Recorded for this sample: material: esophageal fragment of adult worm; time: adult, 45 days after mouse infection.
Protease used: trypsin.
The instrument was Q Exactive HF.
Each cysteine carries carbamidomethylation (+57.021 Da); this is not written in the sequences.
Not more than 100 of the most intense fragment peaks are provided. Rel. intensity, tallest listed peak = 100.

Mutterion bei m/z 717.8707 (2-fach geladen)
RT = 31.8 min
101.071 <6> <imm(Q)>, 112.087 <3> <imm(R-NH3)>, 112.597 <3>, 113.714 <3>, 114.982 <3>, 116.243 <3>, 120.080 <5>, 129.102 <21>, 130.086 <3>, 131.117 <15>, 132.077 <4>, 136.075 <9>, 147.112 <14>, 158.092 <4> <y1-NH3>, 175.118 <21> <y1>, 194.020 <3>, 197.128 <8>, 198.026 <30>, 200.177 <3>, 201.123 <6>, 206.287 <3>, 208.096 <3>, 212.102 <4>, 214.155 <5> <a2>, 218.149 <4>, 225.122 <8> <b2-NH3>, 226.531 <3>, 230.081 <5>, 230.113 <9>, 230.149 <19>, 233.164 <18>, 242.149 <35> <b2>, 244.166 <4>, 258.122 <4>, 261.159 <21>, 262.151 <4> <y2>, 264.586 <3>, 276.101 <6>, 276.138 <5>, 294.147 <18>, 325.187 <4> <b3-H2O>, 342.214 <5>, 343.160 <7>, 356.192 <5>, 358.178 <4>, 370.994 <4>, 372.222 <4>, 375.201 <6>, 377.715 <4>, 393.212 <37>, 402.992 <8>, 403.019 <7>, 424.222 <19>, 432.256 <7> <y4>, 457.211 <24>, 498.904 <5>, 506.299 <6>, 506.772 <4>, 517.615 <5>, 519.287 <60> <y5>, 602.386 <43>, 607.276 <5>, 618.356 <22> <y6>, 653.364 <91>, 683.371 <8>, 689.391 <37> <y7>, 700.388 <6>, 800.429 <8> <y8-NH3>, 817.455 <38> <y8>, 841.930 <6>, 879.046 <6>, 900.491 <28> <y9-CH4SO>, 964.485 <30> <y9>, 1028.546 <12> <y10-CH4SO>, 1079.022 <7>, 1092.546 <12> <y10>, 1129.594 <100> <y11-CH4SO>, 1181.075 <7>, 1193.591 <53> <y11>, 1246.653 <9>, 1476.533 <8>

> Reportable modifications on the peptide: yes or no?
Yes, it bears oxidation on M5.

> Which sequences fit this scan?
IQTQM(+15.99)QAVSGLSR
Match probability: 99%

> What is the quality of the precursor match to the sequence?
Using the theoretical m/z of 717.8721, one obtains an error of -2.0 ppm.

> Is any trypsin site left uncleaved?
Zero.

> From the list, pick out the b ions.
b2.